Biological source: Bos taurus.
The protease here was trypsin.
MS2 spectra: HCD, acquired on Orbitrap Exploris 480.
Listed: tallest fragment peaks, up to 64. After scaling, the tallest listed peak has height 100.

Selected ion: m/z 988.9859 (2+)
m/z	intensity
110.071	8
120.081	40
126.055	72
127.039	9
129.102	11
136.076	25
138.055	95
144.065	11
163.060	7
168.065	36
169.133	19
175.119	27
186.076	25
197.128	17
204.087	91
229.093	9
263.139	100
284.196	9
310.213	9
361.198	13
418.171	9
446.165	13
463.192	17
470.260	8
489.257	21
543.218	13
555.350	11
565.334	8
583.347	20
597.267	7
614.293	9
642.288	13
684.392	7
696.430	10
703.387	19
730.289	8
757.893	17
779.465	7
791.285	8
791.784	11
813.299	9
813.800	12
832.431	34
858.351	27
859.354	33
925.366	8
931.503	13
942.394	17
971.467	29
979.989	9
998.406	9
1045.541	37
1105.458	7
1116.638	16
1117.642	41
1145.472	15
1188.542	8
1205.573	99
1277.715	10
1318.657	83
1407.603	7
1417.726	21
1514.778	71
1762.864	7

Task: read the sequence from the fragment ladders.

Precursor m/z = 988.9859, charge = 2+, neutral mass = 1975.957 Da.

The y-ion series, read from the C-terminus, with a start of 19.018 (water plus a proton):
y1 175.119: +156.101 = R
y2 361.198: +186.079 = W
y3 489.257: +128.059 = Q
y5 703.387: +214.130 = a gap that fits L/I + T (order open)
y6 832.431: +129.044 = E
y7 931.503: +99.072 = V
y8 1045.541: +114.038 = N
y9 1205.573: +160.032 = C(+57.02)
y10 1318.657: +113.084 = L/I
y11 1417.726: +99.069 = V
y12 1514.778: +97.052 = P
The whole peptide (MH+) lies 462.19 above the last y ion, matching a gap (residues unknown)

Sequence with mass gaps: [462.19 Da]PVLC[Carbamidomethyl]NVE[214.130 Da]QWR. L stands for leucine or isoleucine, which have the same mass.

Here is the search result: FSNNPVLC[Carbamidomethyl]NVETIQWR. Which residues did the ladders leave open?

FSNN weighs 462.186, for the gap of 462.19.
TI weighs 214.132, for the gap of 214.130.
Total: 1975.957 Da calculated, 1975.957 Da from the precursor.

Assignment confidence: secure
Peak annotations:
mz,ion
120.081,F immonium
175.119,y1
310.213,internal PVL
361.198,y2
446.165,b4-NH3
463.192,b4
489.257,y3
543.218,b5-NH3
642.288,b6-NH3
703.387,y5
757.893,y12++
832.431,y6
931.503,y7
979.989,precursor-H2O++
1045.541,y8
1188.542,y9-NH3
1205.573,y9
1318.657,y10
1417.726,y11
1514.778,y12